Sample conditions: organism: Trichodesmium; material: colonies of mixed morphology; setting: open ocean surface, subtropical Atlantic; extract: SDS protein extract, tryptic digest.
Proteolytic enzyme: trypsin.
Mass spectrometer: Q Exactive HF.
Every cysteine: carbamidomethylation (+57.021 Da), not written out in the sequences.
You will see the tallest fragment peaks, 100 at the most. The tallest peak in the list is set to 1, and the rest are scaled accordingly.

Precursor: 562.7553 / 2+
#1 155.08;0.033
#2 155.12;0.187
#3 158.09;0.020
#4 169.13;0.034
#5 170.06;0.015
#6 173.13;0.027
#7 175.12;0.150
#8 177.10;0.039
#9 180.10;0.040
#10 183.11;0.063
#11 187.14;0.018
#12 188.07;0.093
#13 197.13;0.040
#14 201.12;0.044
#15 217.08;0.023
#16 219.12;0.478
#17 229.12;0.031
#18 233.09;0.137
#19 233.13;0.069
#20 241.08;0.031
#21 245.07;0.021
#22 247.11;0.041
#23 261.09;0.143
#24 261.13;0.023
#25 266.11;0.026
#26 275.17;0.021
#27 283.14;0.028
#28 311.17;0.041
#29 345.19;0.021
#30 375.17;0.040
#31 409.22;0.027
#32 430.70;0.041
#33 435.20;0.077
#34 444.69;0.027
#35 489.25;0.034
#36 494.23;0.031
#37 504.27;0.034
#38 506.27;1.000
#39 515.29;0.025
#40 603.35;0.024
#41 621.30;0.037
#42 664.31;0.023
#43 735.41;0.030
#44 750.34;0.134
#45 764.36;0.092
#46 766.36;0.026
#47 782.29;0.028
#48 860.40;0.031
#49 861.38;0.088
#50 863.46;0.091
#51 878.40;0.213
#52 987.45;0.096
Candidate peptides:
#1 M(ox)VQEDPSFR	very strong
Calculated mass: 1123.4968 Da
Precursor error: -0.7 ppm
Share of listed intensity explained: 58%
Bonds covered: 6 of 8
Neutral mass: 1123.496 Da
Ions assigned:
| m/z | ion |
|---|---|
| 158.09 | y1-NH3 |
| 175.12 | y1 |
| 183.11 | b2-CH4SO |
| 217.08 | int. ED-CO |
| 219.12 | a2 |
| 245.07 | int. ED |
| 247.11 | b2 |
| 311.17 | b3-CH4SO |
| 375.17 | b3 |
| 409.22 | y3 |
| 430.70 | y7-H2O(2+) |
| 506.27 | y4 |
| 621.30 | y5 |
| 750.34 | y6 |
| 861.38 | y7-NH3 |
| 878.40 | y7 |